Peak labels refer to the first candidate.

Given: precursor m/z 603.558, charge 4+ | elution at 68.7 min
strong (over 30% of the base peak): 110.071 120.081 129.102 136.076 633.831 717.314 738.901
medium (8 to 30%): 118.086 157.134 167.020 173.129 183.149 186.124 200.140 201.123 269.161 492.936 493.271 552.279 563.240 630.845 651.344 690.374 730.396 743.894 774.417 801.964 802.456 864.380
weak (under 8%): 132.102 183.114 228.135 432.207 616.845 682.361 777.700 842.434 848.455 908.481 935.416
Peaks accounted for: [(132.102, "y(1)"), (633.831, "y(11)(2+)"), (690.374, "y(12)(2+)"), (738.901, "y(13)(2+)"), (492.936, "y(13)(3+)"), (774.417, "y(14)(2+)"), (432.207, "b(3)"), (563.240, "b(4)"), (717.314, "b(6)"), (864.380, "b(7)"), (935.416, "b(8)"), (730.396, "y(13)-NH3(2+)"), (110.071, "immonium H"), (120.081, "immonium F"), (136.076, "immonium Y"), (493.271, "y(13)(3+) isotope")]
Peptide call: HFFMPGFAPLTSRGSQQYRAL 90%
PTMs: none; Theoretical neutral mass: 2410.2005 Da; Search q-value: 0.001; Neutral mass: 2410.203 Da

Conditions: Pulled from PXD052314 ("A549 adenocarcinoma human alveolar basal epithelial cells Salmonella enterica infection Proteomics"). The study's record names Escherichia coli and Homo sapiens. The sample: strain: A549; material: cells. No enzymatic digestion preceded the measurement of these peptides. Acquisition details: instrument Orbitrap Exploris 480, fragmentation HCD.